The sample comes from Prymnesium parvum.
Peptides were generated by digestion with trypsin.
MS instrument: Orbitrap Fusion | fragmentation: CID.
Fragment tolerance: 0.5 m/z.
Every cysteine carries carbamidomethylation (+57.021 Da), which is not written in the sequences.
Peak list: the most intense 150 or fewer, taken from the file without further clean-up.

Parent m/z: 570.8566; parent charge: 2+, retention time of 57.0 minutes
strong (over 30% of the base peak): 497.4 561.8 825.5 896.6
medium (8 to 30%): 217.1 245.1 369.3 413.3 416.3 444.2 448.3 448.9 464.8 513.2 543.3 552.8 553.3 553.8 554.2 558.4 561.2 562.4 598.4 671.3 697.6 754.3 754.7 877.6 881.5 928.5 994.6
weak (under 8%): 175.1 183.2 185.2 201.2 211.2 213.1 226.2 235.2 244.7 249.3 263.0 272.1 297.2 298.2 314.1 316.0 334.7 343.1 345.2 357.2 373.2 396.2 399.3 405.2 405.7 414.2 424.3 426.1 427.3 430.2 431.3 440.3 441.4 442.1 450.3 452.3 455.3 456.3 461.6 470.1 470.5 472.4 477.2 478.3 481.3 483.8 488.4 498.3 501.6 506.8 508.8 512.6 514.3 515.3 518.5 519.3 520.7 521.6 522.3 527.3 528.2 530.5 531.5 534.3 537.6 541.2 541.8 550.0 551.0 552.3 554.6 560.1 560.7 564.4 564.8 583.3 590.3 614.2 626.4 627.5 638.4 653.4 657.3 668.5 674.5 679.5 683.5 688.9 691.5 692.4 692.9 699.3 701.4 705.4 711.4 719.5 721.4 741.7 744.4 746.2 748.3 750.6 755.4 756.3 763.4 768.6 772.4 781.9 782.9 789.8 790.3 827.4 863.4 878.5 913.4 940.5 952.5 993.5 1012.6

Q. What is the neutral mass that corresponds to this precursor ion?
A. Using (m/z − 1.00728) × 2, the mass is 1139.699 Da.

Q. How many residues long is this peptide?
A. A total of 11 residues.

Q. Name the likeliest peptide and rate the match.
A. FPAGAVKPLIK, 99%

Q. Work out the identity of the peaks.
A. 561.8 (precursor-H2O++), 497.4 (y10++), 896.6 (y9), 825.5 (y8), 448.9 (y9++), 994.6 (b10), 697.6 (y6), 543.3 (b6), 245.1 (b2), 444.2 (b5), 598.4 (y5), 217.1 (a2), 413.3 (y8++), 416.3 (a5), 671.3 (b7), 881.5 (b9), 345.2 (a4), 653.4 (b7-H2O)

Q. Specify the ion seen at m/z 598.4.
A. Assignment for m/z 598.4: y5, i.e. the last 5 residues (KPLIK), charge 1+.